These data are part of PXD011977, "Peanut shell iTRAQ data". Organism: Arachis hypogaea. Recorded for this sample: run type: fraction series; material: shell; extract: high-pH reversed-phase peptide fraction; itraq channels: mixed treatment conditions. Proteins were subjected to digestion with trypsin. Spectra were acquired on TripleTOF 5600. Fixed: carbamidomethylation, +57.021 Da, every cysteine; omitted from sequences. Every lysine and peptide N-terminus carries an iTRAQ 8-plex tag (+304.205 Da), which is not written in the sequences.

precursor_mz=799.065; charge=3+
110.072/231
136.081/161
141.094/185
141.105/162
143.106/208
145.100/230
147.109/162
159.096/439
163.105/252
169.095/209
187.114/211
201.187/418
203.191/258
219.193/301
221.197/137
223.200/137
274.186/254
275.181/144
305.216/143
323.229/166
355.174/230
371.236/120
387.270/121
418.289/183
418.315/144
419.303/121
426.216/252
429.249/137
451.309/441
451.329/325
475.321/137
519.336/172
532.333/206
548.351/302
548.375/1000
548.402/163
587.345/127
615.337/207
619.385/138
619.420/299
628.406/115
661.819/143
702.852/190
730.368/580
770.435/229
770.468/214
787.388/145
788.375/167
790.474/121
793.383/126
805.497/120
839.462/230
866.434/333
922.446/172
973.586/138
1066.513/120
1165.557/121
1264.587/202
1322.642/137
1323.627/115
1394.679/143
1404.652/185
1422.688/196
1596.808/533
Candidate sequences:
* LTHNSYEDGTPAWAPK - 99%
Modified residues: only the fixed ones; Calculated monoisotopic mass: 2394.2429 Da; Explained intensity: 38%; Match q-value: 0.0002; Precursor neutral mass: 2394.173 Da; Order not shown by the fragments: H3-N4, Y6-D8, G9-T10, P11-A12
Peak identities: y2 (548.375) | y1 (451.309) | y3 (619.420) | internal PAWA (426.216) | imm H (110.072) | internal PAW (355.174) | b5-18 (839.462) | b4 (770.435) | y9-17^2+ (615.337) | b8 (1264.587) | b10 (1422.688) | b10-18^2+ (702.852) | b10-18 (1404.652) | b1 (418.289) | b2 (519.336) | b12-17^2+ (787.388) | cleaved tag (305.216) | a10 (1394.679) | y6 (973.586) | b5^2+ (429.249) | parent-17^3+ (793.383) | y4 (805.497) | a3 (628.406)